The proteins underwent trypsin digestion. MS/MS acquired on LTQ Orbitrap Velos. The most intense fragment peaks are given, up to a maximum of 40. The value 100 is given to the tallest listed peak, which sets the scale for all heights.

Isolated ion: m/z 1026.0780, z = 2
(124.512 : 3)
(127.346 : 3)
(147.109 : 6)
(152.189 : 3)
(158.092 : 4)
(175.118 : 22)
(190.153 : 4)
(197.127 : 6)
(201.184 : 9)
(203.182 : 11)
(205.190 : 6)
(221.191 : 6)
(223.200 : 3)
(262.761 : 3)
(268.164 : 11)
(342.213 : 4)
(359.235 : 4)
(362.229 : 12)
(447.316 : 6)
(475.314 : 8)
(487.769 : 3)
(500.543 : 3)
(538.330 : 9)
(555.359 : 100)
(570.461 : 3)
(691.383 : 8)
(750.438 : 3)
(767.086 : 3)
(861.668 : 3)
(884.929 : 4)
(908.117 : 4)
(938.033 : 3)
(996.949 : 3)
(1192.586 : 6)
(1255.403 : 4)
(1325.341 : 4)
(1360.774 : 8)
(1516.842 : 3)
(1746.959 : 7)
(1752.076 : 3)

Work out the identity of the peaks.
y1-NH3 (158.092), y1 (175.118), int PV (197.127), int PVA (268.164), y3-NH3 (342.213), y3 (359.235), b1 (362.229), a2 (447.316), b2 (475.314), y5-NH3 (538.330), y5 (555.359), b4 (691.383), y9 (1360.774), b11-NH3 (1746.959)

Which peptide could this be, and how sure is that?
(itraq8)-GLTDEEK(itraq8)DPVALR, probability 0.99

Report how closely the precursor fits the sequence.
The theoretical m/z is 1026.0833, which gives an error of -5.1 ppm.